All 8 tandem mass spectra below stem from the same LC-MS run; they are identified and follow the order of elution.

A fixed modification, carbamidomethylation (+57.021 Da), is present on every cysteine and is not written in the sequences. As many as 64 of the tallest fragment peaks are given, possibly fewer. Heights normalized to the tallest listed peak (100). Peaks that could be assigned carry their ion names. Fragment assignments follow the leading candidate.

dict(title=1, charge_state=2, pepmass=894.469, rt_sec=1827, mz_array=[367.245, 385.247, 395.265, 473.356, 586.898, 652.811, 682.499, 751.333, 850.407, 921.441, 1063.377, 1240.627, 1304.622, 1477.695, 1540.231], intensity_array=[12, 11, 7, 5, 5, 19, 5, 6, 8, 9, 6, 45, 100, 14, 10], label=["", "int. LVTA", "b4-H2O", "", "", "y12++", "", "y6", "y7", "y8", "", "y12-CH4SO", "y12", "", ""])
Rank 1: VLVTAPTNAAVDNM[+15.9949]VEK, probable
Mods: oxidation on M14
Bonds covered: 4 of 16
Order not shown by the fragments: V1-A5, P6-A9, D12-K17

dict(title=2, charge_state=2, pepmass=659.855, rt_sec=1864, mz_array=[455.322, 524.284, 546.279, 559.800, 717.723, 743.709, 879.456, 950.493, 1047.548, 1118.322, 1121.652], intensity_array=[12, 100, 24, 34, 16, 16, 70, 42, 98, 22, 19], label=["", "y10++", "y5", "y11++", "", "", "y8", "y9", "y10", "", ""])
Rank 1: SIAPAGYLTNPSK, probable
Mods: none
Bonds covered: 5 of 12
Order not shown by the fragments: S1-I2, G6-L8, T9-K13

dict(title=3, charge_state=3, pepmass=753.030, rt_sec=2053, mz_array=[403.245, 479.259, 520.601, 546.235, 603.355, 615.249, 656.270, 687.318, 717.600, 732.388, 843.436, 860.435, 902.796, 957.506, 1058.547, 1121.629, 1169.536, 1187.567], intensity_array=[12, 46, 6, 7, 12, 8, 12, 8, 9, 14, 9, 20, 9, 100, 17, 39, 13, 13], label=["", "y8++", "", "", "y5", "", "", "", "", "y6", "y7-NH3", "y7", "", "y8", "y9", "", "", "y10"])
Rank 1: FTYISSNQEETPQETVIDR, probable
Mods: none
Bonds covered: 6 of 18
Order not shown by the fragments: F1-E9, T15-R19

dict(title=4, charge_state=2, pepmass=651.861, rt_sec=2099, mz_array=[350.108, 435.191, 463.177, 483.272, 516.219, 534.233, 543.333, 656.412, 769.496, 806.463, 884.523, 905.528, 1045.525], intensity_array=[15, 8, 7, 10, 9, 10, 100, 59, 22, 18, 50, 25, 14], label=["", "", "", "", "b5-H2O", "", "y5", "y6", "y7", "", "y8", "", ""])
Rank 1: IASM[+15.9949]DIIPASLR, probable
Mods: oxidation on M4
Bonds covered: 4 of 11
Order not shown by the fragments: I1-M4, P8-R12

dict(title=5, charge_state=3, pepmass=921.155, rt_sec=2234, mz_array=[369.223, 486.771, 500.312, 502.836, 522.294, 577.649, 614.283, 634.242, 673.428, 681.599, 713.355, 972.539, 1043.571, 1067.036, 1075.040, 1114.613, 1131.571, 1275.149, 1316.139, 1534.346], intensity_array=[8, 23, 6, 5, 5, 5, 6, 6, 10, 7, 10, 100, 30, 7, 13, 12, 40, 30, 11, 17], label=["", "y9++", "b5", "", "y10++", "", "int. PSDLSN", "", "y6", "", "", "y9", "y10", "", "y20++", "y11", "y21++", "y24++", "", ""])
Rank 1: LVSSIIETSTEKEETAAPSDLSNVIK, probable
Mods: none
Bonds covered: 7 of 25
Order not shown by the fragments: L1-V2, S3-I5, E7-T15, P18-D20, L21-K26

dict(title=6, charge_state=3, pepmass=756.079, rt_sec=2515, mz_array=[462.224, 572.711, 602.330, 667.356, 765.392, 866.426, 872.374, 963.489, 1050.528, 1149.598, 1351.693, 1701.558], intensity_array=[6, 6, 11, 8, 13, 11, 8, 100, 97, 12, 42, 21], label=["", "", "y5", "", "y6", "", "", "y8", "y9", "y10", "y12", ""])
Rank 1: GAIIFSNIVTTVSPTYAQEVR, probable
Mods: none
Bonds covered: 6 of 20
Order not shown by the fragments: G1-V9, P14-T15, A17-R21

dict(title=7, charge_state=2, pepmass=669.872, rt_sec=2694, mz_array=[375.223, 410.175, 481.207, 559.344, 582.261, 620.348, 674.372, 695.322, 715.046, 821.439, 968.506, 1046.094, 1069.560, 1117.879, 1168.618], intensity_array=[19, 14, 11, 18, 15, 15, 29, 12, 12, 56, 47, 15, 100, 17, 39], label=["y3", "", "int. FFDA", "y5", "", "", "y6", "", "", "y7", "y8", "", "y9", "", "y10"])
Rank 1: AVVTFFDAILDK, secure
Mods: none
Bonds covered: 7 of 11
Order not shown by the fragments: A1-V2, A8-I9, L10-K12

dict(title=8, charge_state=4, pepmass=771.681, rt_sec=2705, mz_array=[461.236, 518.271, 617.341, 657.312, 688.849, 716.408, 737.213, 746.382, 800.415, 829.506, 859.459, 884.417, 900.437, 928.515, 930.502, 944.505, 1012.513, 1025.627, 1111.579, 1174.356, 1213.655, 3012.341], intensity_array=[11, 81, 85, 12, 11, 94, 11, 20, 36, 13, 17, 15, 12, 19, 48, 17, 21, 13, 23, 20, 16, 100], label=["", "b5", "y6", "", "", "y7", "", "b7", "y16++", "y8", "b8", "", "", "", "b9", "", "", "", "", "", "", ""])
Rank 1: VVM[+15.9949]ATDLLALTVLKPPGEFGADIVVGSAQR, probable
Mods: oxidation on M3
Bonds covered: 8 of 29
Order not shown by the fragments: V1-T5, D6-L7, L10-K14, P15-D22, V25-R30

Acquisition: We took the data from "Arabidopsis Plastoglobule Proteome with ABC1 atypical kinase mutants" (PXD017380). Organism of origin: Arabidopsis thaliana. Sample conditions: strain: Col-0; time: 2.5 weeks growth; medium: soil, 16 hour photoperiod. For digestion, trypsin was used. What were the spectra measured on? Q Exactive.